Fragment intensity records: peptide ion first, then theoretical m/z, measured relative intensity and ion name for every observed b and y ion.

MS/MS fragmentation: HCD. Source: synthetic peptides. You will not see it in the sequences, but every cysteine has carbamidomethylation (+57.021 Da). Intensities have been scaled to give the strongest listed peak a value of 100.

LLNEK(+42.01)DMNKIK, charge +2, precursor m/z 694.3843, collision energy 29
{147.113, 20} [y_1]
{227.175, 24} [b_2]
{260.197, 12} [y_2]
{341.218, 11} [b_3]
{388.292, 4} [y_3]
{459.758, 4} [y_7^2]
{470.261, 5} [b_4]
{502.335, 6} [y_4]
{524.279, 5} [y_8^2]
{564.790, 1} [b_9^2]
{581.300, 100} [y_9^2]
{633.375, 17} [y_5]
{637.842, 44} [y_10^2]
{640.366, 3} [b_5]
{748.402, 22} [y_6]
{755.393, 6} [b_6]
{886.434, 3} [b_7]
{918.508, 29} [y_7]
{1000.477, 2} [b_8]
{1047.550, 22} [y_8]
{1128.572, 7} [b_9]
{1161.593, 59} [y_9]
{1241.656, 12} [b_10]
{1274.677, 4} [y_10]

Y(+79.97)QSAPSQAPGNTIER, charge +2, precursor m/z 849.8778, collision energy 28
{175.119, 3} [y_1]
{304.162, 3} [y_2]
{372.096, 37} [b_2]
{417.246, 2} [y_3]
{459.128, 8} [b_3]
{518.293, 2} [y_4]
{530.165, 3} [b_4]
{585.299, 27} [y_11^2]
{620.818, 10} [y_12^2]
{627.217, 2} [b_5]
{689.358, 3} [y_6]
{786.410, 59} [y_7]
{842.308, 3} [b_7]
{857.448, 22} [y_8]
{913.345, 5} [b_8]
{985.506, 5} [y_9]
{1072.538, 6} [y_10]
{1169.591, 100} [y_11]
{1240.628, 7} [y_12]
{1327.660, 16} [y_13]

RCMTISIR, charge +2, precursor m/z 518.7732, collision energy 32
{175.119, 100} [y_1]
{288.203, 6} [y_2]
{317.139, 2} [b_2]
{375.175, 5} [b_6^2]
{375.235, 6} [y_3]
{448.180, 4} [b_3]
{488.319, 6} [y_4]
{549.227, 9} [b_4]
{589.367, 10} [y_5]
{662.311, 26} [b_5]
{720.407, 24} [y_6]
{749.343, 45} [b_6]
{862.427, 37} [b_7]
{880.438, 47} [y_7]

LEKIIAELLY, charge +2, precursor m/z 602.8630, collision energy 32
{182.081, 69} [y_1]
{243.134, 12} [b_2]
{295.165, 43} [y_2]
{371.229, 9} [b_3]
{399.242, 12} [b_7^2]
{408.249, 2} [y_3]
{455.784, 7} [b_8^2]
{484.313, 30} [b_4]
{597.397, 25} [b_5]
{668.434, 44} [b_6]
{797.477, 100} [b_7]
{910.561, 99} [b_8]
{962.592, 3} [y_8]
{1023.645, 11} [b_9]

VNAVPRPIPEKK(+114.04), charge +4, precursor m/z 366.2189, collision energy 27
{214.119, 10} [b_2]
{261.156, 11} [y_1]
{285.156, 12} [b_3]
{308.177, 3} [y_4^2]
{360.217, 2} [y_8^3]
{389.251, 5} [y_2]
{401.240, 1} [b_11^3]
{424.261, 1} [b_8^2]
{491.296, 1} [y_7^2]
{518.293, 2} [y_3]
{539.822, 100} [y_8^2]
{589.356, 18} [y_9^2]
{601.356, 4} [b_11^2]
{615.346, 17} [y_4]
{624.875, 18} [y_10^2]
{825.483, 4} [y_6]

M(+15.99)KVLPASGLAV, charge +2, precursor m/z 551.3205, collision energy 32
{118.086, 14} [y_1]
{189.123, 35} [y_2]
{276.138, 4} [b_2]
{293.175, 1} [b_5^2]
{328.694, 2} [b_6^2]
{372.210, 3} [b_7^2]
{375.206, 9} [b_3]
{400.720, 12} [b_8^2]
{457.262, 3} [b_9^2]
{488.290, 18} [b_4]
{492.781, 2} [b_10^2]
{614.351, 12} [y_7]
{656.380, 6} [b_6]
{743.412, 4} [b_7]
{800.433, 100} [b_8]
{913.518, 19} [b_9]
{984.555, 4} [b_10]

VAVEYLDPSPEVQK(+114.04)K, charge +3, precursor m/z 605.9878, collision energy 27
{147.113, 3} [y_1]
{171.113, 34} [b_2]
{270.181, 10} [b_3]
{389.251, 6} [y_2]
{399.224, 8} [b_4]
{421.740, 100} [y_6^2]
{465.256, 4} [y_7^2]
{513.783, 48} [y_8^2]
{517.309, 10} [y_3]
{562.287, 11} [b_5]
{571.296, 17} [y_9^2]
{616.378, 15} [y_4]
{627.838, 4} [y_10^2]
{675.371, 7} [b_6]
{709.370, 19} [y_11^2]
{745.420, 10} [y_5]
{773.891, 14} [y_12^2]
{790.398, 30} [b_7]
{823.425, 17} [y_13^2]
{842.473, 76} [y_6]
{858.944, 8} [y_14^2]
{929.505, 9} [y_7]
{974.483, 6} [b_9]
{1026.558, 54} [y_8]
{1141.585, 17} [y_9]
{1200.578, 1} [b_11]
{1254.669, 4} [y_10]